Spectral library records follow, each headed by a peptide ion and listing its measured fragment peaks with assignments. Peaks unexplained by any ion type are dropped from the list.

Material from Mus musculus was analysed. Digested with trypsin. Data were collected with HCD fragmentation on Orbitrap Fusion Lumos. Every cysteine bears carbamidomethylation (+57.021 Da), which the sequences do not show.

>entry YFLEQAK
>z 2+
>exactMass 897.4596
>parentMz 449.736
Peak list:
"101.071","5"(immonium Q) "120.081","34"(immonium F) "129.102","23"(y1-18) "130.086","10"(y1-17) "136.076","100"(immonium Y) "147.113","23"(y1) "201.123","4"(y2-17) "218.150","6"(y2)
"283.144","39"(a2) "311.139","7"(b2) "328.197","5"(y3-18) "329.183","5"(y3-17) "346.208","10"(y3) "371.191","8"(LEQ internal) "457.242","4"(y4-18) "475.251","11"(y4)
"588.334","32"(y5) "735.400","15"(y6)
ID confidence: 99%